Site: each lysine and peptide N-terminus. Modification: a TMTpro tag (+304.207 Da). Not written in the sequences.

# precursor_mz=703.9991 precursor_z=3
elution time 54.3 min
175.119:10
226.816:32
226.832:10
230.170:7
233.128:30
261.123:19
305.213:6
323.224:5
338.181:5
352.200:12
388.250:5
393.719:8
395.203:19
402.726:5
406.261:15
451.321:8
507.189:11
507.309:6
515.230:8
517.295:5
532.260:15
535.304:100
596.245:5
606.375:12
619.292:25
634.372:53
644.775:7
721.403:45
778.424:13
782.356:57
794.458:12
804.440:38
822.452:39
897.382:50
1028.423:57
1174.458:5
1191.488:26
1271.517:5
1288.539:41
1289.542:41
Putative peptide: TQ(+0.98)VSTPYMDYSHGYR
How sure: confident, 99%
Calculated monoisotopic mass: 2108.9798 Da; Error: -2.0 ppm; Intensity explained: 88%; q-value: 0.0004; Protein match: Uncharacterized protein (Bd2005, Q6MLK3); Location: 155-169
Peaks accounted for: y1 175.119 | y2 338.181 | y3 395.203 | y4 532.260 | y5 619.292 | y6 782.356 | y7 897.382 | y8 1028.423 | y9 1191.488 | y9++ 596.245 | y10 1288.539 | y10++ 644.775 | b1 406.261 | b2 535.304 | b3 634.372 | b4 721.403 | b5 822.452 | y4-NH3 515.230 | y9-NH3 1174.458 | y10-NH3 1271.517 | b2-H2O 517.295 | b5-H2O 804.440 | a2 507.309 | a3 606.375 | a5 794.458 | int(PY-CO) 233.128 | int(PY) 261.123 | int(PYMD) 507.189 | intact tag 305.213 | y10 M+1 1289.542

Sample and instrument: Enzyme used for proteolysis: trypsin. The experiment used Orbitrap Fusion Lumos as its mass spectrometer.